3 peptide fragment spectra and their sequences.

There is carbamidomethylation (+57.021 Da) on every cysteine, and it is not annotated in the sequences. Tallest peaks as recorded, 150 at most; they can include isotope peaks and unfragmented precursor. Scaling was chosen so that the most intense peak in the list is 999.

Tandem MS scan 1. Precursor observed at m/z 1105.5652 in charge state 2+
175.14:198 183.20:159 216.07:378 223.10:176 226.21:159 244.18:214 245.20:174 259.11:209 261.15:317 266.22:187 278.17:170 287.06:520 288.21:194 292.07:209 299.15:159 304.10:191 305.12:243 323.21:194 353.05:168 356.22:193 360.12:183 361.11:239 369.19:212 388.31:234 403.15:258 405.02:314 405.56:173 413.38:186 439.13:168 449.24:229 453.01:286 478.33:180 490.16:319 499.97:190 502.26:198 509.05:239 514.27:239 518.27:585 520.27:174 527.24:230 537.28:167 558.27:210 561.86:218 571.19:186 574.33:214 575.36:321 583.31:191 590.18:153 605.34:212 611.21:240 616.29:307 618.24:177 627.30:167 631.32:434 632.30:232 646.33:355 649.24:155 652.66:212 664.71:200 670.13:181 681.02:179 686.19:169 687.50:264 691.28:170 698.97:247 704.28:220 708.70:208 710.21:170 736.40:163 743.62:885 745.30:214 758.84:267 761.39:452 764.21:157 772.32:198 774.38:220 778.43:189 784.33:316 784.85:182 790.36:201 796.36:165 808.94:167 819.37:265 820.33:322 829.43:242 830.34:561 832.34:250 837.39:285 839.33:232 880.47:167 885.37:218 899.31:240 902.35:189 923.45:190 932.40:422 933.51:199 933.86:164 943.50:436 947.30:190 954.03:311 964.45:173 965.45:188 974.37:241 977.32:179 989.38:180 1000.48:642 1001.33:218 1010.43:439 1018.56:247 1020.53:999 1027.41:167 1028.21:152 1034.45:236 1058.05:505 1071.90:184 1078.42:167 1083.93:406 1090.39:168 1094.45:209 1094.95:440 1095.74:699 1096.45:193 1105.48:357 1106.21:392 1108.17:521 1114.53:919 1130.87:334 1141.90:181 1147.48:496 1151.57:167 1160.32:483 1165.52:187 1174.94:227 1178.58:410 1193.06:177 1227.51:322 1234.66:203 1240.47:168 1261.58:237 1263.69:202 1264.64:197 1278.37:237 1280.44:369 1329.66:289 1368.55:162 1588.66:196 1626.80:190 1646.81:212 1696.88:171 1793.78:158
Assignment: TNAQPGHLLLFAADDANTVNK 98%
PTMs: none
Monoisotopic mass: 2209.1127 Da
Cleavages seen: 12 of 20
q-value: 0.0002
Precursor neutral mass: 2209.116 Da
Order not fixed by the main ion series: T1-N2, Q4-L8, A13-D14, N17-T18, N20-K21
Matched peaks: b2 = 216.07, a3 = 259.11, y2 = 261.15, b3 = 287.06, y3 = 360.12, y5-NH3 = 558.27, y5 = 575.36, y11^2 = 583.31, y6 = 646.33, y7 = 761.39, b8 = 819.37, b9 = 932.40, b9+i = 933.51, y9 = 947.30, y10 = 1018.56, precursor-H2O^2 = 1096.45, y11 = 1165.52, y12-NH3 = 1261.58, b12 = 1263.69, b12+i = 1264.64

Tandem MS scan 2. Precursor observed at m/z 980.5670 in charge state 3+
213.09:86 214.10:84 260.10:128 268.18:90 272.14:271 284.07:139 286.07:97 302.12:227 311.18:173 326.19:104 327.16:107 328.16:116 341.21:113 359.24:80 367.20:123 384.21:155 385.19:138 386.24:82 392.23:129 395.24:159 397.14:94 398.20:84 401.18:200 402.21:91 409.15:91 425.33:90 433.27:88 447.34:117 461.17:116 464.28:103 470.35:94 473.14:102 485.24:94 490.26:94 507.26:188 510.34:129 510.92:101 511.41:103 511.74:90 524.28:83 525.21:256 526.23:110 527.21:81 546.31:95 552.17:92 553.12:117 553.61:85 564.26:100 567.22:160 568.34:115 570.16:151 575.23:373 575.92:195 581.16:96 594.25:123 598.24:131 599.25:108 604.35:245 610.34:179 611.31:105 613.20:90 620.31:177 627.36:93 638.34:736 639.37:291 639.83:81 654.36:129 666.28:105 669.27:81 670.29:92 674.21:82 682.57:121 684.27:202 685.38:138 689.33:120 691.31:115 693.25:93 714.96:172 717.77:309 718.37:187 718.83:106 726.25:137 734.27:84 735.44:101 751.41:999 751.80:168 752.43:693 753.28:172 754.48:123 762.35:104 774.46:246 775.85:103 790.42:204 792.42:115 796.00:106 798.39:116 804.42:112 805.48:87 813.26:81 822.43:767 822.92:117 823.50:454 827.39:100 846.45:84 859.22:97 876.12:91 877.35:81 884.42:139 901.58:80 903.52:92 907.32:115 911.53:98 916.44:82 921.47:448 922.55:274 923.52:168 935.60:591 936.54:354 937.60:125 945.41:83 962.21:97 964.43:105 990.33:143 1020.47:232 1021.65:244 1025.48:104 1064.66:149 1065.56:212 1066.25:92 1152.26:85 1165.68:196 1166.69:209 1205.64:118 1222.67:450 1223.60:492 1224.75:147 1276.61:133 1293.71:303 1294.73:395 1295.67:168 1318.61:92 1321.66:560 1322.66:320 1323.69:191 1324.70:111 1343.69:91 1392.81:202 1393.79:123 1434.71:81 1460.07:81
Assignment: IPVNTLPSVVEGDLLVAGTEIAPGIVIPR 99%
PTMs: none
Monoisotopic mass: 2938.6743 Da
Cleavages seen: 17 of 28
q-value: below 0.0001
Precursor neutral mass: 2938.679 Da
Order not fixed by the main ion series: I1-T5, S8-V9, E11-D13, I21-A22, G24-V26, P28-R29
Matched peaks: y2 = 272.14, b7-H2O^2 = 359.24, y3 = 385.19, b5-H2O = 507.26, b5 = 525.21, b5+i = 526.23, b6-H2O = 620.31, b6 = 638.34, b6+i = 639.37, y6 = 654.36, b14^2 = 717.77, b7 = 735.44, y7 = 751.41, b15^2 = 774.46, b8-H2O or y8-H2O = 804.42, y8 or b8 = 822.43, b9-H2O = 903.52, b9 = 921.47, b9+i = 922.55, y9 = 935.60, y9+i = 936.54, b10 = 1020.47, y10 = 1064.66, y11 = 1165.68, y12-NH3 = 1205.64, y12 = 1222.67, y13 = 1293.71, b13 = 1321.66, b13+i = 1322.66, y14 = 1392.81, y14+i = 1393.79, b14 = 1434.71

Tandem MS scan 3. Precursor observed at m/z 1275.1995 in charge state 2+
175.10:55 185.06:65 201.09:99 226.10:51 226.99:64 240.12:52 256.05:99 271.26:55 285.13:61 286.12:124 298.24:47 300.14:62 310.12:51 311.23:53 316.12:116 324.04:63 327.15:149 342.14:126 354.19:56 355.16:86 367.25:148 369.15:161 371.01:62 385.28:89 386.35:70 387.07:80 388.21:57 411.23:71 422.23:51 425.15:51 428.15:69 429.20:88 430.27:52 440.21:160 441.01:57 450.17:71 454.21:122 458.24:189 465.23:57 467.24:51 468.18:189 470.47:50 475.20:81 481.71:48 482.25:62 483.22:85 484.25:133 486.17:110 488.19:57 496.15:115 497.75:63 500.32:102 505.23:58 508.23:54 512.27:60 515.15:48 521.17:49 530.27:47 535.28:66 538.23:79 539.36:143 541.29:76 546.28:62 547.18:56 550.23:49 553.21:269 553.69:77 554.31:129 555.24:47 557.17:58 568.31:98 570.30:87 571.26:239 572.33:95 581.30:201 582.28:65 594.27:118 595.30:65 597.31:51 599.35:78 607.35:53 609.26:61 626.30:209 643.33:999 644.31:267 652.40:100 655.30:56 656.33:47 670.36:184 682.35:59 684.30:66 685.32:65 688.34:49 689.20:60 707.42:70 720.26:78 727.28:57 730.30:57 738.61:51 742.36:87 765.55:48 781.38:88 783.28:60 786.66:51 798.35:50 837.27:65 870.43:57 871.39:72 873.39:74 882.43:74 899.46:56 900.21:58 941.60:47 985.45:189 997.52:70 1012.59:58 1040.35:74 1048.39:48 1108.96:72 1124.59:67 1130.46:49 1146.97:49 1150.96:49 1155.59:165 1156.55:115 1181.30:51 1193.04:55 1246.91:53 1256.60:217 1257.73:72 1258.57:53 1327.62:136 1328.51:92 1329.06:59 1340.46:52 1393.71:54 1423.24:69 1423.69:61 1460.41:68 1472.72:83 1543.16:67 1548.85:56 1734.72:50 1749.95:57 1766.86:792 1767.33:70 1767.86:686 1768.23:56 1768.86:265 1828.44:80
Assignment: LAISLDAVPTQLATGINEVPASVNR 98%
PTMs: none
Monoisotopic mass: 2548.3861 Da
Cleavages seen: 16 of 24
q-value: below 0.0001
Precursor neutral mass: 2548.384 Da
Order not fixed by the main ion series: L1-A2, L5-A7, P9-L12, G15-I16, V23-N24
Matched peaks: y1 = 175.10, b2 = 185.06, b3 = 298.24, b4-H2O = 367.25, b4 = 385.28, y3 = 388.21, y4-NH3 = 458.24, y4 = 475.20, y5 = 546.28, y6-NH3 = 626.30, y6 = 643.33, y6+i = 644.31, b7 = 684.30, y7 = 742.36, y8 = 871.39, y9 = 985.45, y11 = 1155.59, y11+i = 1156.55, y12 = 1256.60, y12+i = 1257.73, y13 = 1327.62, y13+i = 1328.51, y17-NH3 = 1749.95, y17 = 1766.86

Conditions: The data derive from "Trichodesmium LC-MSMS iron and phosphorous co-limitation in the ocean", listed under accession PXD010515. Taxonomy: Trichodesmium erythraeum IMS101. Experimental condition: strain: IMS101. Peptides were produced with trypsin as the protease. The peptides were measured on Orbitrap Fusion. Fragment m/z values are accurate only to about 0.5.